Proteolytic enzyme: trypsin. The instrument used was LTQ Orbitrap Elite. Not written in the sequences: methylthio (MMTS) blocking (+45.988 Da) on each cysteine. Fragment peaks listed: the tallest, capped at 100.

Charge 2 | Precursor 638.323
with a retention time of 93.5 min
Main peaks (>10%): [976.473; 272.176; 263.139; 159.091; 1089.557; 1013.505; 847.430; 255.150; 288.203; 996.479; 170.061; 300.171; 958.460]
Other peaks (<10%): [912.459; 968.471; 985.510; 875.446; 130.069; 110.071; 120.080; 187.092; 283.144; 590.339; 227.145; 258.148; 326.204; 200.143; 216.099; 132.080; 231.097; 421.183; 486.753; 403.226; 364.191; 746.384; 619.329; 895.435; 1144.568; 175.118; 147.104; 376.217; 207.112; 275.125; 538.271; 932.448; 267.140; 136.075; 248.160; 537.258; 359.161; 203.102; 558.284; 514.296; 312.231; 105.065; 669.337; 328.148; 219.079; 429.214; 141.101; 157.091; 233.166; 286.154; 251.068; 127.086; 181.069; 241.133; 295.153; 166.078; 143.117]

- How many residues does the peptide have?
  Length: 10 residues.

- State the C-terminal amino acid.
  The residue is phenylalanine (F).

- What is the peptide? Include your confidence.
  WIETRPETPF (secure, 99%)

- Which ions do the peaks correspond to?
  263.14 is y2, 746.38 is y6, 847.43 is y7, 976.47 is y8, 1089.56 is y9, 300.17 is b2, 429.21 is b3, 912.46 is b7, 1013.51 is b8, 958.46 is y8-H2O, 669.34 is b5-NH3, 895.44 is b7-NH3, 996.48 is b8-NH3, 272.18 is a2, 985.51 is a8, 203.10 is internal ET-CO, 231.10 is internal ET, 328.15 is internal PET, 120.08 is immonium F, 159.09 is immonium W

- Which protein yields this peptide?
  glutathione transferase (Q9NJQ6), residues 195 to 204.

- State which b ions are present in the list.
  b2, b3, b7 and b8.

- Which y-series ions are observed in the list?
  y2, y6, y7, y8 and y9.

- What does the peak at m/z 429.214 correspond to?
  m/z 429.214, ion b3, the first 3 residues (WIE), charge 1+.